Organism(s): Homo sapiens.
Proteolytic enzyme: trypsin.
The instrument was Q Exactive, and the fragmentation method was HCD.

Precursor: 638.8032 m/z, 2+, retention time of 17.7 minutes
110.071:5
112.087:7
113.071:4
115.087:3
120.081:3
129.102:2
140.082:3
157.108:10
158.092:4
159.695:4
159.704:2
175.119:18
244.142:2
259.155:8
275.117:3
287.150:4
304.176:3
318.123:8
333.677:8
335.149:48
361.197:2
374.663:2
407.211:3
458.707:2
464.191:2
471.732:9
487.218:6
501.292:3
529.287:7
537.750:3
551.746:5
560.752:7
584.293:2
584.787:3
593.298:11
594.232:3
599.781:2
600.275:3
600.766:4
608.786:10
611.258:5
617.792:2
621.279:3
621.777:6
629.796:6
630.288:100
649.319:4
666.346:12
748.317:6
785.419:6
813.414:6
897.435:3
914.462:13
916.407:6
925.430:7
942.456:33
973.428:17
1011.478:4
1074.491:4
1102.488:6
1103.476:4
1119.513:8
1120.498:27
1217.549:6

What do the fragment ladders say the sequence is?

Precursor m/z 638.8032, charge 2+, neutral mass 1275.592 Da.

With water plus a proton (19.018) as the starting point, the y ladder from the C-terminus reads:
y1 175.119: +156.101 = R
y2 335.149: +160.030 = C(+57.02)
y3 464.191: +129.042 = E
y4 611.258: +147.067 = F
y5 748.317: +137.059 = H
y7 916.407: +168.090 = a mass that would fit A + P
y8 973.428: +57.021 = G
y9 1120.498: +147.070 = F
Delta mass, final y ion to intact peptide (MH+): 156.10 = R

b ions read from the N-terminal end; the starting point is a proton (1.007):
b2 304.176: +303.169 = a mass that would fit F + R
b3 361.197: +57.021 = G
b5 529.287: +168.090 = a mass that would fit A + P
b6 666.346: +137.059 = H
b7 813.414: +147.068 = F
b8 942.456: +129.042 = E
b9 1102.488: +160.032 = C(+57.02)
From the end of the b ladder to the whole peptide (MH+, less water): 156.10 = R

That gives RFG[168.090]HFEC(+57.02)R; these steps do not settle the rest.

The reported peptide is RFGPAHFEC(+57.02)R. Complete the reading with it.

PA accounts for the 168.090 gap (calc. 168.090).
Calculated mass 1275.593 Da; observed 1275.592 Da.

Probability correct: 99%
Peaks accounted for: y1 at 175.119 | y2 at 335.149 | y3 at 464.191 | y4 at 611.258 | y5 at 748.317 | y5++ at 374.663 | y7 at 916.407 | y7++ at 458.707 | y8 at 973.428 | y8++ at 487.218 | y9 at 1120.498 | y9++ at 560.752 | b2 at 304.176 | b3 at 361.197 | b5 at 529.287 | b6 at 666.346 | b6++ at 333.677 | b7 at 813.414 | b7++ at 407.211 | b8 at 942.456 | b8++ at 471.732 | b9 at 1102.488 | b9++ at 551.746 | y1-H2O at 157.108 | y1-NH3 at 158.092 | y2-NH3 at 318.123 | y4-NH3 at 594.232 | y9-NH3 at 1103.476 | b2-NH3 at 287.150 | b6-NH3 at 649.319 | b8-NH3 at 925.430 | a5 at 501.292 | a7 at 785.419 | a8 at 914.462 | a9 at 1074.491 | precursor-H2O++ at 629.796 | precursor-NH3++ at 630.288 | immonium H at 110.071 | immonium R-NH3 at 112.087 | immonium F at 120.081